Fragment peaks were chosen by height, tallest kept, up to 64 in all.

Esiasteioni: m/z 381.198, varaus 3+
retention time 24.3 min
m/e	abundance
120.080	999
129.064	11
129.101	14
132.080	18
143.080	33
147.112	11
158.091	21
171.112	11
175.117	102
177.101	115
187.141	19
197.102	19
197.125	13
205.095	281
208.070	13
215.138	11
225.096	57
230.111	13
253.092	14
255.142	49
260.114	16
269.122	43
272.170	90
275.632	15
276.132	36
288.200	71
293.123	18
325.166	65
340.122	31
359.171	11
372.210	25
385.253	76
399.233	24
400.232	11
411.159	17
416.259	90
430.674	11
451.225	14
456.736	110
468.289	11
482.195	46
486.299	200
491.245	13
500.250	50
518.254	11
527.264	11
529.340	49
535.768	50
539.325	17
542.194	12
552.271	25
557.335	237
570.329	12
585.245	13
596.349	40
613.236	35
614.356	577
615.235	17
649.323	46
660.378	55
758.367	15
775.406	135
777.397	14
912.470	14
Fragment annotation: {"175.117": "y1 +R", "288.200": "y2 +L", "416.259": "y3 +Q", "529.340": "y4 +L", "660.378": "y5 +M", "775.406": "y6 +D", "912.470": "y7 +H", "456.736": "y7^2+", "500.250": "y8^2+ +S", "535.768": "y9^2+ +A", "143.080": "b2 +AA", "230.111": "b3 +S", "482.195": "b5 +HD", "613.236": "b6 +M", "158.091": "y1-17", "399.233": "y3-17", "491.245": "y8-18^2+", "340.122": "internal SHD", "411.159": "internal ASHD"}
Leading candidate: AASHDMLQLR [0.99]
Mods: none
Calculated monoisotopic mass: 1140.5710 Da
Share of listed intensity explained: 22%
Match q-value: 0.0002
Measured neutral mass: 1140.572 Da
Residues whose order the peaks leave open: none
Looks chimeric with: FGATLPR (2+), giving b2 205.095, y2 272.170, b3 276.132, y3 385.253, y4 486.299, y5 557.335, y6 614.356

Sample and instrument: The protease here was trypsin. Which instrument and fragmentation? Orbitrap Exploris 480 and HCD.